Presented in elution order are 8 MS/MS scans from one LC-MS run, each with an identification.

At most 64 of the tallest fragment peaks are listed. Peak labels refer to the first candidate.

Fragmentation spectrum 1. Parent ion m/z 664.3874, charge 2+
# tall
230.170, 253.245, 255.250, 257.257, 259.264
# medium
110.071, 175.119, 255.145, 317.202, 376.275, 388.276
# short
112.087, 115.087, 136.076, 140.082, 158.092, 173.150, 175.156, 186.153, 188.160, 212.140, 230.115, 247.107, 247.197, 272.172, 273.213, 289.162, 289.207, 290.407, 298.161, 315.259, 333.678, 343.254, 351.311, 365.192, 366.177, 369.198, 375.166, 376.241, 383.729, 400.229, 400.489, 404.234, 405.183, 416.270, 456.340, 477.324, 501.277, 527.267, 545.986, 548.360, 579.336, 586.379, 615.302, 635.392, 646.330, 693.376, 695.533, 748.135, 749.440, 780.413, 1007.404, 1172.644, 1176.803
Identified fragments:
m/z 376.275: y1 +K[TMT6plex]
m/z 477.324: y2 +T
m/z 548.360: y3 +A
m/z 635.392: y4 +S
m/z 749.440: y5 +N
m/z 317.202: b1 +[TMT6plex]-S
m/z 416.270: b2 +V
m/z 579.336: b3 +Y
m/z 693.376: b4 +N
m/z 780.413: b5 +S
m/z 289.207: a1
m/z 388.276: a2
m/z 136.076: immonium Y
m/z 230.170: tag ion
Proposed peptide: [TMT6plex]-SVYNSATK[TMT6plex]
Estimated probability: 90%

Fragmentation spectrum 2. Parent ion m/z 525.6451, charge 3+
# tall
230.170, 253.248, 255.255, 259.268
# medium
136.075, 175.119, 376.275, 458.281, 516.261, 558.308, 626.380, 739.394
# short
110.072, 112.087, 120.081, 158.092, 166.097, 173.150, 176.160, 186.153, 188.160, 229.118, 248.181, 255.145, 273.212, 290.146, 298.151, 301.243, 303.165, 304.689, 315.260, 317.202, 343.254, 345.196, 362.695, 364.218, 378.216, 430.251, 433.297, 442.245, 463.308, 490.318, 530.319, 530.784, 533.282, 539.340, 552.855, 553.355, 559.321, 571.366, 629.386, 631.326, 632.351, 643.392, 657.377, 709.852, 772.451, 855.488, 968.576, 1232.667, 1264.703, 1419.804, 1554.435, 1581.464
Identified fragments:
m/z 175.119: y1 +R
m/z 290.146: y2 +D
m/z 559.321: y7 2+
m/z 1232.667: y8 +D
m/z 343.254: b1 +[TMT6plex]-I
m/z 458.281: b2 +D
m/z 571.366: b3 +I
m/z 643.392: b7 2+
m/z 158.092: y1-NH3
m/z 553.355: b3-H2O
m/z 315.260: a1
m/z 112.087: immonium R-NH3
m/z 230.170: tag ion
Proposed peptide: [TMT6plex]-IDIVEK[TMT6plex]EDR
Estimated probability: 90%

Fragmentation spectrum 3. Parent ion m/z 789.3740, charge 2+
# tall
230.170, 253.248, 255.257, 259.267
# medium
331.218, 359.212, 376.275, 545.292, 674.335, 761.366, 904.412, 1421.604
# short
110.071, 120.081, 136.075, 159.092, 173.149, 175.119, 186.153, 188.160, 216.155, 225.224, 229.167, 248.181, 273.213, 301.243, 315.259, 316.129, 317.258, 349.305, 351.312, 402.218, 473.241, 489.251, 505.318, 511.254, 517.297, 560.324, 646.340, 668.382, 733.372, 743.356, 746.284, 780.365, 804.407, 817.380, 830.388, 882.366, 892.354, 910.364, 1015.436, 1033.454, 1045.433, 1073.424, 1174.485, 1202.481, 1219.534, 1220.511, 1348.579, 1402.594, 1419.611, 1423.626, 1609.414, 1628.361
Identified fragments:
m/z 376.275: y1 +K[+229.1629]
m/z 505.318: y2 +E
m/z 668.382: y3 +Y
m/z 817.380: y4 +C[+45.9877]
m/z 904.412: y5 +S
m/z 1033.454: y6 +E
m/z 1219.534: y7 +W
m/z 359.212: b1 +[+229.1629]-E
m/z 545.292: b2 +W
m/z 674.335: b3 +E
m/z 761.366: b4 +S
m/z 910.364: b5 +C[+45.9877]
m/z 1073.424: b6 +Y
m/z 1015.436: y6-H2O
m/z 743.356: b4-H2O
m/z 892.354: b5-H2O
m/z 331.218: a1
m/z 517.297: a2
m/z 646.340: a3
m/z 733.372: a4
m/z 882.366: a5
m/z 1045.433: a6
m/z 780.365: precursor-H2O 2+
m/z 136.075: immonium Y
m/z 159.092: immonium W
m/z 230.170: tag ion
Proposed peptide: [+229.1629]-EWESC[+45.9877]YEK[+229.1629]
Estimated probability: 90%

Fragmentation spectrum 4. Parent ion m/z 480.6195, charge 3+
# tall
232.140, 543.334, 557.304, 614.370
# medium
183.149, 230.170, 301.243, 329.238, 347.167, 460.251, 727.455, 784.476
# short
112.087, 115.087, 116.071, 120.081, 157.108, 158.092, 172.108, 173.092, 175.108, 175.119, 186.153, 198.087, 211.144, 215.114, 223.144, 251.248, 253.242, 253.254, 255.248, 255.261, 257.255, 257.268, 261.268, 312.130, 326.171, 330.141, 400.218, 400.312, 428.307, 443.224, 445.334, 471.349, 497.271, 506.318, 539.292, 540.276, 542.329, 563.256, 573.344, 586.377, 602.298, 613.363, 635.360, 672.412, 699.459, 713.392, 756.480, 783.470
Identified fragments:
m/z 175.119: y1 +R
m/z 232.140: y2 +G
m/z 347.167: y3 +D
m/z 460.251: y4 +I
m/z 557.304: y5 +P
m/z 713.392: y7 +GV
m/z 329.238: b1 +[TMT6plex]-V
m/z 428.307: b2 +V
m/z 543.334: b3 +D
m/z 614.370: b4 +A
m/z 727.455: b5 +L
m/z 784.476: b6 +G
m/z 157.108: y1-H2O
m/z 158.092: y1-NH3
m/z 215.114: y2-NH3
m/z 330.141: y3-NH3
m/z 443.224: y4-NH3
m/z 539.292: y5-H2O
m/z 540.276: y5-NH3
m/z 301.243: a1
m/z 400.312: a2
m/z 586.377: a4
m/z 699.459: a5
m/z 756.480: a6
m/z 183.149: internal PI-CO
m/z 211.144: internal PI
m/z 326.171: internal PID
m/z 112.087: immonium R-NH3
m/z 230.170: tag ion
Proposed peptide: [TMT6plex]-VVDALGVPIDGR
Estimated probability: 99%

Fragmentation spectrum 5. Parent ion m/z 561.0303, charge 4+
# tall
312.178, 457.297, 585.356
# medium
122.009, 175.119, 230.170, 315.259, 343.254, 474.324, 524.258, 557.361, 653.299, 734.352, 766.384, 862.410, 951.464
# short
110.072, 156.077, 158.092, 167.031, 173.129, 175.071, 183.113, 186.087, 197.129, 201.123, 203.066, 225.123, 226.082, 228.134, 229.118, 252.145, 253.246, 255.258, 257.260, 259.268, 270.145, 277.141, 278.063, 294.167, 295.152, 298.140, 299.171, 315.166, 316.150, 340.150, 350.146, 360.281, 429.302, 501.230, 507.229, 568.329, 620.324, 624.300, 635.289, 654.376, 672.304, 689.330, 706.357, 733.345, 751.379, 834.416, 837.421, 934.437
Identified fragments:
m/z 175.119: y1 +R
m/z 312.178: y2 +H
m/z 524.258: y4 +PD
m/z 653.299: y5 +E
m/z 766.384: y6 +L
m/z 837.421: y7 +A
m/z 951.464: y8 +N
m/z 343.254: b1 +[+229.1629]-L
m/z 457.297: b2 +N
m/z 585.356: b3 +Q
m/z 734.352: b4 +C[+45.9877]
m/z 862.410: b5 +Q
m/z 158.092: y1-NH3
m/z 294.167: y2-H2O
m/z 295.152: y2-NH3
m/z 507.229: y4-NH3
m/z 635.289: y5-H2O
m/z 934.437: y8-NH3
m/z 568.329: b3-NH3
m/z 315.259: a1
m/z 429.302: a2
m/z 557.361: a3
m/z 706.357: a4
m/z 834.416: a5
m/z 173.129: internal SI-CO
m/z 175.071: internal DS-CO
m/z 183.113: internal SI-H2O
m/z 186.087: internal NA
m/z 201.123: internal SI
m/z 203.066: internal DS
m/z 228.134: internal IN
m/z 229.118: internal LD
m/z 278.063: internal QC[+45.9877]
m/z 298.140: internal LDS-H2O
m/z 299.171: internal INA
m/z 315.166: internal SIN
m/z 316.150: internal LDS
m/z 350.146: internal PDH
m/z 110.072: immonium H
m/z 230.170: tag ion
Proposed peptide: [+229.1629]-LNQC[+45.9877]QLDSINALEPDHR
Estimated probability: 90%

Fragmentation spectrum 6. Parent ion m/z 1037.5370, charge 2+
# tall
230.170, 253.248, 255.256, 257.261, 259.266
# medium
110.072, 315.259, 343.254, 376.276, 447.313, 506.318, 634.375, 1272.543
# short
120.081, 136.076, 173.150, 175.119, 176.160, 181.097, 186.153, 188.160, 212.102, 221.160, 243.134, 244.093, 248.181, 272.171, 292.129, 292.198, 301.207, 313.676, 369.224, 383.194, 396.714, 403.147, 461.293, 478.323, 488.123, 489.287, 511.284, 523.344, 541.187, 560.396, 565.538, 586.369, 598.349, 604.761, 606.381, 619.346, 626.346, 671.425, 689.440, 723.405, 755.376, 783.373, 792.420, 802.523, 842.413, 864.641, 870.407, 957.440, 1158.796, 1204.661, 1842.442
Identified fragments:
m/z 376.276: y1 +K[+229.1629]
m/z 447.313: y2 +A
m/z 560.396: y3 +L
m/z 689.440: y4 +E
m/z 802.523: y5 +L
m/z 1204.661: y9
m/z 343.254: b1 +[+229.1629]-L
m/z 506.318: b2 +Y
m/z 634.375: b3 +Q
m/z 783.373: b4 +C[+45.9877]
m/z 870.407: b5 +S
m/z 957.440: b6 +S
m/z 1272.543: b9 +AED
m/z 671.425: y4-H2O
m/z 315.259: a1
m/z 478.323: a2
m/z 606.381: a3
m/z 755.376: a4
m/z 842.413: a5
m/z 403.147: internal SAED
m/z 136.076: immonium Y
m/z 230.170: tag ion
Proposed peptide: [+229.1629]-LYQC[+45.9877]SSAEDLELAK[+229.1629]
Estimated probability: 90%

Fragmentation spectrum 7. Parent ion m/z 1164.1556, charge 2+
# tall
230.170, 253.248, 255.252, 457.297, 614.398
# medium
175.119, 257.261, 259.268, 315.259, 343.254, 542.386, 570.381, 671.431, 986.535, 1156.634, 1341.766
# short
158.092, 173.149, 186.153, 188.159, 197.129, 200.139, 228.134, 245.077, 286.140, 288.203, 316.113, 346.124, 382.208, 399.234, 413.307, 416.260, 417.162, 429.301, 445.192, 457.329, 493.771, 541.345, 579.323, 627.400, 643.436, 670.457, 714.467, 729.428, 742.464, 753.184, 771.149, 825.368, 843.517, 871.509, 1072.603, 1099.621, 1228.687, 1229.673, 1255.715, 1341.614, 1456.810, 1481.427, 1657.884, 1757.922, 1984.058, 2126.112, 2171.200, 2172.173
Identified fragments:
m/z 175.119: y1 +R
m/z 288.203: y2 +L
m/z 416.260: y3 +Q
m/z 614.398: y5 +VV
m/z 729.428: y6 +D
m/z 1072.603: y9 +ITE
m/z 1228.687: y11 +GV
m/z 1341.766: y12 +L
m/z 1456.810: y13 +D
m/z 1757.922: y16 +TAE
m/z 343.254: b1 +[TMT6plex]-I
m/z 457.297: b2 +N
m/z 570.381: b3 +I
m/z 671.431: b4 +T
m/z 742.464: b5 +A
m/z 871.509: b6 +E
m/z 986.535: b7 +D
m/z 1099.621: b8 +L
m/z 1156.634: b9 +G
m/z 1255.715: b10 +V
m/z 158.092: y1-NH3
m/z 399.234: y3-NH3
m/z 315.259: a1
m/z 429.301: a2
m/z 542.386: a3
m/z 643.436: a4
m/z 714.467: a5
m/z 843.517: a6
m/z 200.139: internal NI-CO
m/z 228.134: internal NI
m/z 245.077: internal ED
m/z 286.140: internal DLG
m/z 316.113: internal AED
m/z 346.124: internal TED
m/z 417.162: internal TAED
m/z 445.192: internal TEDV
m/z 230.170: tag ion
Proposed peptide: [TMT6plex]-INITAEDLGVITEDVVQLR
Estimated probability: 99%

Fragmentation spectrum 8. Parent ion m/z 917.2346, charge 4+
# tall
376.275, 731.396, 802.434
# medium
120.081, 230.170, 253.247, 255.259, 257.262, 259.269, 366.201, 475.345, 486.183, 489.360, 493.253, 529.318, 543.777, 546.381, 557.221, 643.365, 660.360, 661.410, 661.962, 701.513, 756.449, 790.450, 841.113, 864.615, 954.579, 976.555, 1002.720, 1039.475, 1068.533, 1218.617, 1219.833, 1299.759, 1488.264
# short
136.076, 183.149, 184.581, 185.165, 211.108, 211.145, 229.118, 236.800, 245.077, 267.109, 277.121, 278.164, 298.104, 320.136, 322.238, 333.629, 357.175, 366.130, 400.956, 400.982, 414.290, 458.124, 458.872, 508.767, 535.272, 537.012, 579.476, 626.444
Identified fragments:
m/z 376.275: y1 +K[TMT6plex]
m/z 475.345: y2 +V
m/z 546.381: y3 +A
m/z 661.410: y4 +D
m/z 790.450: y5 +E
m/z 976.555: y7 +SV
m/z 414.290: b2 +[TMT6plex]-LA
m/z 529.318: b3 +D
m/z 660.360: b4 +M
m/z 731.396: b5 +A
m/z 802.434: b6 +A
m/z 357.175: internal IEN
m/z 366.130: internal SYD
m/z 136.076: immonium Y
m/z 230.170: tag ion
Proposed peptide: [TMT6plex]-LADMAANSTIVSYDIENLESPILSVEDAVK[TMT6plex]
Estimated probability: 90%

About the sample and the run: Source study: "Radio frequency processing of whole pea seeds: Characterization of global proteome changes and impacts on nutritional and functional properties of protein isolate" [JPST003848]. Sample origin: Lathyrus oleraceus subsp. oleraceus. Recorded for this sample: material: seed protein isolate. Digestion enzyme: trypsin. MS used: Q Exactive.